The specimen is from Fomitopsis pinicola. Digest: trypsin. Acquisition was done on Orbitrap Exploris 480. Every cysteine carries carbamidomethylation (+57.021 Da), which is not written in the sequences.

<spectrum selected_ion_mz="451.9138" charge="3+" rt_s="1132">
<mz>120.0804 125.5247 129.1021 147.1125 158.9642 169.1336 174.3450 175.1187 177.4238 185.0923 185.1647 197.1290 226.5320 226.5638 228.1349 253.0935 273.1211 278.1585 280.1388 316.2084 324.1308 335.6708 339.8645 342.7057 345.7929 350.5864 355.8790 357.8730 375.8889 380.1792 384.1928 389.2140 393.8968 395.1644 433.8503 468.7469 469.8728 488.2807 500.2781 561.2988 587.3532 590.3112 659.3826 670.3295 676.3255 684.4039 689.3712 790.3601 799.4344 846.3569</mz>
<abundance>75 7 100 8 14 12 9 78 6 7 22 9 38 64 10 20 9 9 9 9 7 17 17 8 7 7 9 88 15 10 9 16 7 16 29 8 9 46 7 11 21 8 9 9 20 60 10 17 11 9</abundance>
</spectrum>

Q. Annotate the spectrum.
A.
175.1187,y1
389.2140,y3
488.2807,y4
587.3532,y5
684.4039,y6
342.7057,y6^2
799.4344,y7
468.7469,y8^2
278.1585,b5^2
670.3295,b6
335.6708,b6^2
384.1928,b7^2
590.3112,b11^2
273.1211,y2-NH3
280.1388,AAH internal
324.1308,AHD internal
395.1644,AAHD internal
120.0804,imm. F

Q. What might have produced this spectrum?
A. FKAAHDPVVVDR
Est. probability: 0.99